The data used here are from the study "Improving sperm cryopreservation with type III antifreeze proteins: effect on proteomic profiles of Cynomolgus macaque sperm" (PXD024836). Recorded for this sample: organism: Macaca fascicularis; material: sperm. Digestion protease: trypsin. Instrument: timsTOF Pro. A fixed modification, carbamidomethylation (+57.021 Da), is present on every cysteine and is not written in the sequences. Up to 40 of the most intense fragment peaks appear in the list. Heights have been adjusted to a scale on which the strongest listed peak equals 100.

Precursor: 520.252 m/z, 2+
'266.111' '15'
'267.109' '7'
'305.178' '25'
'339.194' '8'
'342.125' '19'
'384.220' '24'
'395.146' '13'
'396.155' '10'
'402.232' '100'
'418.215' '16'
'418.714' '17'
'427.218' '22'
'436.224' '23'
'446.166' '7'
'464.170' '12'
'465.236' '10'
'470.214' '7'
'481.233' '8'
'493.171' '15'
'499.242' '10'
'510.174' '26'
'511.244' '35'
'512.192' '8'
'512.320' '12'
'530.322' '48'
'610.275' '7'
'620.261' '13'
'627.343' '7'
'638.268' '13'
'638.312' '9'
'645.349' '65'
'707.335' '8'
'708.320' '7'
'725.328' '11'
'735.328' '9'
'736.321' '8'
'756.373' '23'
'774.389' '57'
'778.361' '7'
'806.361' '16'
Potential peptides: {"[Gln->pyro-Glu]-QGPEDKPASK": 0.99}
PTMs: cyclisation to pyroglutamate on the N-terminus
Formula: C44H70N12O17
Matched intensity: 76%
Backbone bonds with an ion: 7 of 9
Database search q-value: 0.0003
Identified fragments:
305.18,y(3) +ASK
402.23,y(4) +P
530.32,y(5) +K
645.35,y(6) +D
774.39,y(7) +E
436.22,y(8)++ +P
266.11,b(3) +[Gln->pyro-Glu]-QGP
395.15,b(4) +E
510.17,b(5) +D
638.27,b(6) +K
735.33,b(7) +P
806.36,b(8) +A
384.22,y(4)-H2O
512.32,y(5)-H2O
627.34,y(6)-H2O
756.37,y(7)-H2O
427.22,y(8)-H2O++
620.26,b(6)-H2O
610.28,a(6)
778.36,a(8)
511.24,p-H2O++
342.13,int PED